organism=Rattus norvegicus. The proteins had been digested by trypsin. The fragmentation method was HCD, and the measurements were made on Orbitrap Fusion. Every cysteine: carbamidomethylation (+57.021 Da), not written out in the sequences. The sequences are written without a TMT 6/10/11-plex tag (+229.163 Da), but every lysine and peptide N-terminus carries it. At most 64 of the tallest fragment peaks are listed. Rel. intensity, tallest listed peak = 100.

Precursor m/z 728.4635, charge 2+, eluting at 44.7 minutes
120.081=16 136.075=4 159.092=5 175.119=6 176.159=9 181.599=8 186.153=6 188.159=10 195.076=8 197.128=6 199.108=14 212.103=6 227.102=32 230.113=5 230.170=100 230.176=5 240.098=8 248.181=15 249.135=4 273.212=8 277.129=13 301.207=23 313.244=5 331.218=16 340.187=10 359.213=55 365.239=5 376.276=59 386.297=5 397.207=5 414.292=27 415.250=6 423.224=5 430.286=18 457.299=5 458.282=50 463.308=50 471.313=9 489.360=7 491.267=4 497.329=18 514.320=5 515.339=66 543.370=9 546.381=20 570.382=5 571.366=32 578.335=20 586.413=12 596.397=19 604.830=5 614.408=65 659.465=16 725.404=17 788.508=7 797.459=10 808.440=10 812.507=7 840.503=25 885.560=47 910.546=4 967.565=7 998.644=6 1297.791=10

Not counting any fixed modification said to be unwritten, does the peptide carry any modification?
No.

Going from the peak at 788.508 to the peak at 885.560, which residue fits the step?
The distance between the peaks is 97.052, which fits the residue mass of proline (P), 97.053.

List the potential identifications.
#1 EVLPELGIK (prob. 99%)

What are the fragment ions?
[(230.17, "tag ion"), (376.28, "y1"), (359.21, "b1"), (458.28, "b2"), (885.56, "y6"), (571.37, "b3"), (546.38, "y3"), (430.29, "a2"), (331.22, "a1"), (659.47, "y4"), (340.19, "internal-LPE"), (797.46, "b5"), (543.37, "a3"), (967.57, "b7"), (489.36, "y2"), (788.51, "y5"), (998.64, "y7"), (397.21, "internal-PELG"), (910.55, "b6")]
Likely co-fragmented peptide: ALTVPELTQQM(+15.99)FDSK [z=3] - b2 414.29, y2 463.31, b3 515.34, y3 578.34, b4 614.41, y4 725.40, b6 840.50